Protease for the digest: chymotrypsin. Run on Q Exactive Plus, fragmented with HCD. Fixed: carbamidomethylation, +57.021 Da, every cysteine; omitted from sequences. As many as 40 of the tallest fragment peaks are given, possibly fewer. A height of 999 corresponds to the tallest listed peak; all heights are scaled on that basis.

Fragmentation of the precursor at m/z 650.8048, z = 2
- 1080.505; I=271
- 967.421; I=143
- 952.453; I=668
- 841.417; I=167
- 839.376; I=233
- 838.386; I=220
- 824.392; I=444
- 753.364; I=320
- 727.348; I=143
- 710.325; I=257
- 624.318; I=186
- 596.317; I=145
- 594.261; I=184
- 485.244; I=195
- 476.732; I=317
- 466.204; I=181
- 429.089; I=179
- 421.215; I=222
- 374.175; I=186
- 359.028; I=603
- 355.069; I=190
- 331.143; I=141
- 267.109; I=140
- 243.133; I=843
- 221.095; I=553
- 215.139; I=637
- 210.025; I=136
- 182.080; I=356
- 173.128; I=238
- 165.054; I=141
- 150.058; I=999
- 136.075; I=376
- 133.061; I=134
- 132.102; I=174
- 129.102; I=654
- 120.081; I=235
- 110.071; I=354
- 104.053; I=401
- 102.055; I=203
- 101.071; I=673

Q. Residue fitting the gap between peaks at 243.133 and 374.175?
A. The two peaks differ by 131.042; this matches methionine (M), residue mass 131.040.

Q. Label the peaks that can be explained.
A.
150.058	y1
243.133	b2
101.071	immonium Q
952.453	b8
215.139	a2
221.095	y2
824.392	b7
104.053	immonium M
110.071	immonium H
753.364	b6
476.732	b8^2+
1080.505	b9
102.055	immonium E
374.175	b3
624.318	b5
594.261	y10^2+
466.204	int(HEAQ)
331.143	y3-18
267.109	int(HE)

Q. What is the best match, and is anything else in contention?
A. {"LEMIHEAQQAM": "99%"}

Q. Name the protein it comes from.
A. Clusterin (CLU, P10909), residues 248 to 258.

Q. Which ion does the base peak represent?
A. Peak m/z 150.058 -> y1: the last residue (M), charge 1+.